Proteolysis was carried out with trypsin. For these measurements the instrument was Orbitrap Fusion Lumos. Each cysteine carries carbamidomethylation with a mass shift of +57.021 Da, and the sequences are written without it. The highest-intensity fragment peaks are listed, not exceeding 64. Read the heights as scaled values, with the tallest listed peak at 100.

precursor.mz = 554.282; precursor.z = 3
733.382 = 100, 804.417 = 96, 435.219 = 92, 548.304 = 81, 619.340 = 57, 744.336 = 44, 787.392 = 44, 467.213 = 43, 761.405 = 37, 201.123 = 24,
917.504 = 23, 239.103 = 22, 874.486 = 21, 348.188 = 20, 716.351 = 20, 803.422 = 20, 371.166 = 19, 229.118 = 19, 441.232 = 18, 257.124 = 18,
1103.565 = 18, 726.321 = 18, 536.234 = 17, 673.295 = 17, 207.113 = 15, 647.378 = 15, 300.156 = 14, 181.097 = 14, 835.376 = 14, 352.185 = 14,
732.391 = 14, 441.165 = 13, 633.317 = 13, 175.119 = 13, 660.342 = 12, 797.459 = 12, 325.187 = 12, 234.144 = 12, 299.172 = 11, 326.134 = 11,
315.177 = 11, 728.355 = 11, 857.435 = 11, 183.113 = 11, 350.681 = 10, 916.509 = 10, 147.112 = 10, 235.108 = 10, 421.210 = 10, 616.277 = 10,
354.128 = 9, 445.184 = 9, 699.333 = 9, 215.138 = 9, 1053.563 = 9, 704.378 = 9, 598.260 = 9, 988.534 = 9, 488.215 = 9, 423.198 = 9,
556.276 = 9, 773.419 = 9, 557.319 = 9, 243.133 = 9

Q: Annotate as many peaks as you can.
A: y1+ +K (147.112), y2+ +S (234.144), y3+ +N (348.188), y4+ +S (435.219), y5+ +L (548.304), y6+ +A (619.340), y7+ +N (733.382), y8+ +A (804.417), y9+ +L (917.504), y10+ +A (988.534), y11+ +D (1103.565), b3+ +GAQ (257.124), b5+ +GM (445.184), b7+ +ID (673.295), b8+ +A (744.336), y7-NH3+ (716.351), y8-NH3+ (787.392), b8-H2O+ (726.321), internal LS-H2O (183.113), internal LS (201.123), internal ID (229.118), internal LAN (299.172), internal IDA (300.156)

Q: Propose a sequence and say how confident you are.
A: GAQGMIDALANALSNSK
P(correct): 0.99

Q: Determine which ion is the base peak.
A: Ion: y7+. m/z: 733.382. Corresponds to the last 7 residues (NALSNSK), charge 1+.

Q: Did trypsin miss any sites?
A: Zero missed sites.

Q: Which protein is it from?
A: Uncharacterized protein (g.12532, A0A1B6H348, Cuerna arida), residues 74 to 90.

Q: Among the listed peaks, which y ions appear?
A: y1, y2, y3, y4, y5, y6, y7, y8, y9, y10 and y11.